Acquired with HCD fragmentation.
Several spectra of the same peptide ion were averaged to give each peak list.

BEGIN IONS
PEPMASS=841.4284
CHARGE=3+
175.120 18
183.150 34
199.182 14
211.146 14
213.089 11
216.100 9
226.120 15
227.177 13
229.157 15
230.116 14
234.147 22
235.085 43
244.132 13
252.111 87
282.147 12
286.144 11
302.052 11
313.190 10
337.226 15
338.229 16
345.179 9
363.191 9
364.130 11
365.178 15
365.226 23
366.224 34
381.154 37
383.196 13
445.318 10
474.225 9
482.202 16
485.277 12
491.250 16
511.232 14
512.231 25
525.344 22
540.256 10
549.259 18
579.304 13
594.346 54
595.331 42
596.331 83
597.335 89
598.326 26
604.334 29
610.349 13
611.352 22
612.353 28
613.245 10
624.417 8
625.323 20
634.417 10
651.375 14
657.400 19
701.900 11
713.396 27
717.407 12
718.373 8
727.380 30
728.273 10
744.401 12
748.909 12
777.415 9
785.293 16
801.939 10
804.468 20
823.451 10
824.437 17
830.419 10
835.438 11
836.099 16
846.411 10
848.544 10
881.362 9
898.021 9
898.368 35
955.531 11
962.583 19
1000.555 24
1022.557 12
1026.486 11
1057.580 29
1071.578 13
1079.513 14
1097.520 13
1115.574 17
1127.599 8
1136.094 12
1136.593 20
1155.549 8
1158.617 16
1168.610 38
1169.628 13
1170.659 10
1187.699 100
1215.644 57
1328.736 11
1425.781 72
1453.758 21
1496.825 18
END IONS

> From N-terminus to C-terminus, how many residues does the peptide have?
The peptide is 23 residues long.

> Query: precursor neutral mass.
A neutral mass of 2521.263 Da follows from (m/z − 1.00728) × 3.

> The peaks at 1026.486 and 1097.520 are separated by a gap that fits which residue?
With a residue mass of 71.037, alanine (A) matches the gap of 71.034.

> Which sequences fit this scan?
1. NHETMN(+0.98)GIKAPIGTGPWILQESK, probability 99%

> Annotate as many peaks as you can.
b2+ (252.11), y13+ (1425.78), y11+ (1215.64), b2-NH3+ (235.09), b3+ (381.15), b8+ (898.37), y9+ (1057.58), y5+ (604.33), y13++ (713.40), y8+ (1000.56), y2+ (234.15), y21++ isotope (1136.59), y14+ (1496.83), b10++ (549.26), y10+ (1158.62), b7+ (785.29), b4+ (482.20), y4+ (491.25), b10-H2O+ (1079.51), y20++ (1071.58), b10+ (1097.52), y21++ (1136.09), y14++ (748.91), p-H2O+++ (835.44), y18++ (955.53), b9+ (1026.49), int N(+0.98)GI (286.14), b3-NH3+ (364.13), y12+ (1328.74), b10-H2O++ (540.26), b5+ (613.25), b6+ (728.27), y17++ (898.02), b8-NH3+ (881.36), y3-H2O+ (345.18), y3+ (363.19), int GTG (216.10), y4-NH3+ (474.23)

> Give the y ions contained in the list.
y2, y3, y4, y5, y8, y9, y10, y11, y12, y13, y14, y17, y18, y20 and y21.